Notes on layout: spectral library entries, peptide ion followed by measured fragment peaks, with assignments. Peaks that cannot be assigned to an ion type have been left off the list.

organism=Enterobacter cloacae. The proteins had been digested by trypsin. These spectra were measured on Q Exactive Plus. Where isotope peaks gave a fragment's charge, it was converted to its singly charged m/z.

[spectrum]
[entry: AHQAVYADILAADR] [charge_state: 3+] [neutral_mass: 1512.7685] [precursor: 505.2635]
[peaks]
110.072[169] (H immonium); 136.076[377] (Y immonium)
157.134[119] (int. LA-CO); 158.092[62] (y1-NH3+)
175.119[436] (y1+); 185.129[71] (int. LA)
187.072[57] (int. AD); 209.104[114] (b2+)
273.120[68] (y2-NH3+); 290.149[167] (y2+)
337.163[155] (b3+); 350.134[100] (int. YAD)
361.183[262] (y3+); 408.200[248] (b4+)
432.221[1000] (y4+); 479.272[62] (a5+)
507.269[459] (b5+); 545.305[895] (y5+)
658.388[80] (y6+); 670.331[280] (b6+)
741.370[133] (b7+); 773.417[172] (y7+)
844.451[82] (y8+); 856.394[644] (b8+)
969.482[143] (b9+)
Est. probability: 0.99

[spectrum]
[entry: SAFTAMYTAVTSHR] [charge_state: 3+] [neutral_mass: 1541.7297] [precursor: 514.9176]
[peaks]
110.072[60] (H immonium); 120.081[1000] (F immonium)
131.082[597] (a2+); 136.076[255] (Y immonium)
143.118[45] (int. AV-CO); 145.097[83] (int. TA-CO)
159.077[237] (b2+); 171.113[45] (int. AV)
173.093[112] (int. TA); 175.091[43] (int. AM-CO)
175.119[279] (y1+); 201.124[66] (int. VT)
203.085[39] (int. AM); 221.129[110] (int. FT-CO)
231.113[126] (int. FT-H2O); 249.124[75] (int. FT)
302.150[162] (int. AFT-H2O); 312.179[47] (y2+)
320.162[88] (int. AFT); 399.210[115] (y3+)
500.258[441] (y4+); 568.783[52] (y10++)
599.328[344] (y5+); 619.304[39] (y11++)
670.364[411] (y6+); 753.400[40] (y7-H2O+)
771.412[606] (y7+); 934.475[586] (y8+)
1065.516[278] (y9+); 1136.549[127] (y10+)
Est. probability: 0.99

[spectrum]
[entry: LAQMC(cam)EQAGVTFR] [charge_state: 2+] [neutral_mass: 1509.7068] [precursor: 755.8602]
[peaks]
120.082[52] (F immonium); 133.044[57] (C(cam) immonium)
157.134[163] (a2+); 173.129[38] (int. VT-CO)
175.120[222] (y1+); 185.129[207] (b2+)
200.103[129] (int. AQ); 201.124[72] (int. VT)
232.112[35] (int. QM-CO); 260.108[36] (int. QM)
290.083[51] (int. C(cam)E); 313.188[451] (b3+)
322.191[58] (y2+); 423.237[314] (y3+)
444.230[45] (b4+); 579.326[378] (y5+)
650.365[384] (y6+); 761.392[35] (y7-NH3+)
778.426[358] (y7+); 907.467[394] (y8+)
1067.496[1000] (y9+); 1198.537[863] (y10+)
1308.590[462] (y11-H2O+); 1326.599[110] (y11+)
Est. probability: 0.99

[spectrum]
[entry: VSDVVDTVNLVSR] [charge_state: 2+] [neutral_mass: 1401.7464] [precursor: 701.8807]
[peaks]
159.113[79] (a2+); 169.098[29] (b2-H2O+)
171.150[30] (int. VV-CO); 173.129[27] (int. TV-CO)
175.120[135] (y1+); 187.108[230] (b2+)
199.145[39] (int. VV); 201.124[23] (int. TV)
203.068[25] (int. SD); 215.104[66] (int. DV)
228.134[19] (int. NL); 262.152[71] (y2+)
274.141[33] (a3+); 284.125[238] (b3-H2O+)
302.136[674] (b3+); 314.171[36] (int. DVV)
361.221[48] (y3+); 373.210[302] (a4+)
383.195[39] (b4-H2O+); 401.204[263] (b4+)
472.278[29] (a5+); 474.305[27] (y4+)
500.273[28] (b5+); 588.349[186] (y5+)
687.421[151] (y6+); 788.465[407] (y7+)
885.488[42] (y8-H2O+); 886.466[27] (y8-NH3+)
903.493[1000] (y8+); 984.541[60] (y9-H2O+)
1002.560[978] (y9+); 1101.628[125] (y10+)
1216.658[190] (y11+); 1303.687[95] (y12+)
Est. probability: 0.99

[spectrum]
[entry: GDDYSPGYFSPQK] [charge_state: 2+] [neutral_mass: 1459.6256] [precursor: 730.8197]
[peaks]
101.072[48] (Q immonium); 120.081[37] (F immonium)
127.087[39] (int. PG-CO); 129.102[74] (y1-H2O+)
130.087[29] (y1-NH3+); 136.076[313] (Y immonium)
145.061[50] (a2+); 147.113[55] (y1+)
155.082[36] (int. PG); 173.056[72] (b2+)
223.109[28] (int. YS-CO); 226.119[73] (int. PQ)
251.103[144] (int. YS); 275.172[37] (y2+)
279.098[30] (int. DY); 288.083[219] (b3+)
318.146[28] (int. PGY); 366.130[27] (int. DYS)
372.225[282] (y3+); 459.256[146] (y4+)
510.185[40] (a5+); 520.170[45] (b5-H2O+)
538.181[52] (b5+); 552.247[46] (int. PGYFS)
606.328[78] (y5+); 826.410[105] (y7+)
905.445[44] (y8-H2O+); 923.464[1000] (y8+)
1010.497[278] (y9+)
Est. probability: 0.99

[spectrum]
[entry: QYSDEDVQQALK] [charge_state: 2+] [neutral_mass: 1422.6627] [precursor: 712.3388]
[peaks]
101.072[417] (a1+); 102.056[268] (E immonium)
129.103[547] (y1-H2O+); 130.087[342] (y1-NH3+)
136.076[917] (Y immonium); 147.113[789] (y1+)
260.199[324] (y2+); 264.135[825] (a2+)
275.105[315] (b2-NH3+); 292.131[295] (b2+)
331.235[442] (y3+); 332.110[187] (int. SDE)
447.138[202] (int. SDED); 459.296[342] (y4+)
477.165[212] (b4-NH3+); 570.328[239] (y5-NH3+)
587.352[513] (y5+); 686.419[442] (y6+)
720.248[211] (b6-H2O+); 721.237[172] (b6-NH3+)
801.446[1000] (y7+); 930.488[509] (y8+)
1045.515[371] (y9+); 1132.549[976] (y10+)
1146.479[305] (b10-H2O+)
Est. probability: 0.99